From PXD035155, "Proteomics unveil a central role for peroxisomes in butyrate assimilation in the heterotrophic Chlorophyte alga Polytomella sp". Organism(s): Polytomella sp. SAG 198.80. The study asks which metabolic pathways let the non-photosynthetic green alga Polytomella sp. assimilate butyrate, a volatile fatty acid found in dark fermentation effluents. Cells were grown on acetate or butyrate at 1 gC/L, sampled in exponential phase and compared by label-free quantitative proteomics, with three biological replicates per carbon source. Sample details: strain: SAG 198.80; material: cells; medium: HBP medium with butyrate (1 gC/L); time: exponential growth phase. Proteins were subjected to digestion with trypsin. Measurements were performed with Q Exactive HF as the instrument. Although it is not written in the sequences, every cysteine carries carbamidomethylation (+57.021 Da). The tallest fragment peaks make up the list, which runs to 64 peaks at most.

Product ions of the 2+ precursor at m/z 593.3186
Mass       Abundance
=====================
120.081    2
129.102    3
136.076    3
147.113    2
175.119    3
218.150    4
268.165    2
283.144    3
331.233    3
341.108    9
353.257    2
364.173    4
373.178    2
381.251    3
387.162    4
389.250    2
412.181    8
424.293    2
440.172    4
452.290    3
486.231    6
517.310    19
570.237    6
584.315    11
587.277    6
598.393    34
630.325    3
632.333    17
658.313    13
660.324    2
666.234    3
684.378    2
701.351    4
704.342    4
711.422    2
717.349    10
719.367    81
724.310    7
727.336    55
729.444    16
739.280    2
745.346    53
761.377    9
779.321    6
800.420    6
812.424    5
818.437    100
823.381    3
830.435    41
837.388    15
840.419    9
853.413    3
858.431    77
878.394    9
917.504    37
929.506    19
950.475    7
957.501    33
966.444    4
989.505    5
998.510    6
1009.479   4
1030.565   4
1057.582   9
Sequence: QGGDVMPGLIAK, very strong
PTMs: none
Chemical formula: C51H88N14O16S
Monoisotopic mass: 1184.6223 Da
Cleavages seen: 6 of 11
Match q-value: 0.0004
From protein: 4-hydroxy-3-methylbut-2-en-1-yl diphosphate synthase (ferredoxin), chloroplastic (PPAR00522_LOCUS323, A0A7S0ULX5)
Position in protein: 448-459
Neutral mass: 1184.623 Da
What each peak is:
* 147.11 = y1
* 218.15 = y2
* 331.23 = y3
* 598.39 = y6
* 729.44 = y7
* 1057.58 = y11
* 129.10 = y1-H2O
* 341.11 = b4-NH3
* 440.17 = b5-NH3
* 570.24 = b6-H2O
* 724.31 = b8-H2O
* 837.39 = b9-H2O
* 950.48 = b10-H2O
* 584.32 = precursor-H2O(2+)
Likely co-fragmented peptide: RDDVTASLVVSDQTLR, charge 3, m/z 592.32; its peaks: y1 175.12, b3 387.16, y3 389.25, b4 486.23, y4 517.31, b5 587.28, y5 632.33, b6 658.31, y6 719.37, b7 745.35, y7 818.44, b8 858.43, y8 917.50, b9 957.50